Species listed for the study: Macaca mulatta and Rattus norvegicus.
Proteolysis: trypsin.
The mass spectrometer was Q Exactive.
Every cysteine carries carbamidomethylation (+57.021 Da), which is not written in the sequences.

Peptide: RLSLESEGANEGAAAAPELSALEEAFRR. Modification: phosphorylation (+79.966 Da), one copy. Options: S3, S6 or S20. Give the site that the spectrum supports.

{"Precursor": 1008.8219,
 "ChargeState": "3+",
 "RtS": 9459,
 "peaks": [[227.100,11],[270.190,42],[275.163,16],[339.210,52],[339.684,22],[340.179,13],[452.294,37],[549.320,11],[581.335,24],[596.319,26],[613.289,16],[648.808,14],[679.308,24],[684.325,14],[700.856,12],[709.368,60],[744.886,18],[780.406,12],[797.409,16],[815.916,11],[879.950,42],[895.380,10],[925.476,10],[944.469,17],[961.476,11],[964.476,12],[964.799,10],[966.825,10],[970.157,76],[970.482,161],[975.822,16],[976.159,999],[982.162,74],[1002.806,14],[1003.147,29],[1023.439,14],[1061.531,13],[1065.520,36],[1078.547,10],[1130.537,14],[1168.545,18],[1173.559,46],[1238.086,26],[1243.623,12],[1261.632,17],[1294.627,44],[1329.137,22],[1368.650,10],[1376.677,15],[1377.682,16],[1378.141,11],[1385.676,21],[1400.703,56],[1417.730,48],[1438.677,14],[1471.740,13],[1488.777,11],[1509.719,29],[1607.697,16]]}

Checked against y23 2+ at 1173.559, y24 2+ at 1238.086 and y25 2+ at 1294.627: S3 fits, no fit for S6. Fits S3, not S20: y12 2+ at 709.368, y23 2+ at 1173.559 and y12 at 1417.730. S3 is the site: RLS[+79.9663]LESEGANEGAAAAPELSALEEAFRR.

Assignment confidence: 99%
What each peak is: int(PE) (227.100), b2 (270.190), y4 2+ (275.163), b3-H3PO4 (339.210), y5 2+ (339.684), b4-H3PO4 (452.294), y4 (549.320), b5-H3PO4 (581.335), y10 2+ (596.319), b12-H3PO4 2+ (613.289), b13-H3PO4 2+ (648.808), b5 (679.308), b14-H3PO4 2+ (684.325), y12-NH3 2+ (700.856), y12 2+ (709.368), y13 2+ (744.886), y14 2+ (780.406), b7-H3PO4 (797.409), y15 2+ (815.916), y17 2+ (879.950), b7 (895.380), b9-H3PO4 (925.476), y18 2+ (944.469), prec-H3PO4 3+ (976.159), prec-H2O 3+ (1002.806), prec-H2O 3+ isotope (1003.147), b9 (1023.439), y9-NH3 (1061.531), y21 2+ (1065.520), y9 (1078.547), b11-H3PO4 (1168.545), y23 2+ (1173.559), y24 2+ (1238.086), y25 2+ (1294.627), y26-H3PO4 2+ (1329.137), b27-H3PO4 2+ (1376.677), y27-H3PO4 2+ (1385.676), y12-NH3 (1400.703), y12 (1417.730), b15-H3PO4 (1438.677), y13-NH3 (1471.740), y13 (1488.777), b16-H3PO4 (1509.719), b16 (1607.697)